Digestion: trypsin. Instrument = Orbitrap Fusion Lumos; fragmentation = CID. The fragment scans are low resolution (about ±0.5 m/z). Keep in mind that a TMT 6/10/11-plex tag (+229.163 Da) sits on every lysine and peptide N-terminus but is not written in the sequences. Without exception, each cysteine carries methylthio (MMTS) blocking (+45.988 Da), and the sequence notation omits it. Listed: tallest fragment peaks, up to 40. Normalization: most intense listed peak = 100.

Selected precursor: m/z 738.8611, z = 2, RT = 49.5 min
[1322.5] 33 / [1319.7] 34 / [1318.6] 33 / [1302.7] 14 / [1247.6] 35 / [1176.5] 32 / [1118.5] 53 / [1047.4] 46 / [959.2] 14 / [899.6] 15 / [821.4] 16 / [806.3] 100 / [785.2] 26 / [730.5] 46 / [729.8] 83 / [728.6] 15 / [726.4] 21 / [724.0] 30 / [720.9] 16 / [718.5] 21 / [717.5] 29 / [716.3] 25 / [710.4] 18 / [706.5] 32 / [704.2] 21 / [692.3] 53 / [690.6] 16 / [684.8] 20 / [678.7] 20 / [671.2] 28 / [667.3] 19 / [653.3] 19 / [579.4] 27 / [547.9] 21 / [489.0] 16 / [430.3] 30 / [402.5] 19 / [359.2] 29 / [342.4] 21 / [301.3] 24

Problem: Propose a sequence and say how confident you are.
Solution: AECLNPSQPSR
Estimated probability: 0.99

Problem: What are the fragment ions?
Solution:
* 301.3 = b1+
* 359.2 = y3+
* 430.3 = b2+
* 653.3 = y6-H2O+
* 671.2 = y6+
* 692.3 = b4+
* 729.8 = parent-H2O++
* 806.3 = b5+
* 1047.4 = y9+
* 1118.5 = b8+
* 1176.5 = y10+
* 1302.7 = b10+